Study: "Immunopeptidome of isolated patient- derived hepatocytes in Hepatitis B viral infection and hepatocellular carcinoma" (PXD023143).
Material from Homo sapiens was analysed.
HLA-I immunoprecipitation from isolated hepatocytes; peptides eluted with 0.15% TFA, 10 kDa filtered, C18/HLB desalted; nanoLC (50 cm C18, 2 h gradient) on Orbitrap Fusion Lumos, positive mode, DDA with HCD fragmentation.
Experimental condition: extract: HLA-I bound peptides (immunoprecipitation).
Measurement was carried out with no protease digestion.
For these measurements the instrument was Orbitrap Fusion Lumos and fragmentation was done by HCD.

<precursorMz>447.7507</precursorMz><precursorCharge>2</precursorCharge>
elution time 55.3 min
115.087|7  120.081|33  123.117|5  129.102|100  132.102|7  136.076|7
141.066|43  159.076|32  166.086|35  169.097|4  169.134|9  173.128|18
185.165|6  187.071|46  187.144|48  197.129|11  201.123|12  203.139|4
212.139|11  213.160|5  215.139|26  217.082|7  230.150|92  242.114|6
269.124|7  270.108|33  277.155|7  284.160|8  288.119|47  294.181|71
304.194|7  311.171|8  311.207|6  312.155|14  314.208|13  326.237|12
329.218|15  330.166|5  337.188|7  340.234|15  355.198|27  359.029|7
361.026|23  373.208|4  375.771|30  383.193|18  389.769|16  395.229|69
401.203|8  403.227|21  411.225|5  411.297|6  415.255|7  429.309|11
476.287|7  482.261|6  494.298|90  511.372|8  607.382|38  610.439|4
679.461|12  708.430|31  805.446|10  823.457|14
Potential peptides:
#1 ADTLVTKF: 0.99
PTMs: none
Formula: C41H67N9O13
Calculated monoisotopic mass: 893.4858 Da
Precursor mass error: +1.1 ppm
Share of listed intensity explained: 70%
Bonds covered: 7 of 7
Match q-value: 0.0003
Protein match: Palmitoyl-protein thioesterase ABHD10, mitochondrial (ABHD10, Q9NUJ1)
Residues: 179-186
Organism: Homo sapiens
Peak annotations: 120.081 [imm. F]; 159.076 [a2]; 166.086 [y1]; 173.128 [int VT-CO]; 185.165 [int LV-CO]; 187.071 [b2]; 187.144 [int TL-CO]; 197.129 [int TL-H2O]; 201.123 [int VT]; 212.139 [int TK-H2O]; 213.160 [int LV]; 215.139 [int TL]; 217.082 [int DT]; 230.150 [int TK]; 270.108 [b3-H2O]; 277.155 [y2-NH3]; 288.119 [b3]; 294.181 [y2]; 304.194 [y5++]; 311.207 [int VTK-H2O]; 312.155 [int DTL-H2O]; 314.208 [int TLV]; 329.218 [int VTK]; 330.166 [int DTL]; 373.208 [a4]; 383.193 [b4-H2O]; 395.229 [y3]; 401.203 [b4]; 403.227 [y7-H2O++]; 415.255 [int TLVT]; 476.287 [y4-H2O]; 482.261 [b5-H2O]; 494.298 [y4]; 607.382 [y5]; 708.430 [y6]; 805.446 [y7-H2O]; 823.457 [y7]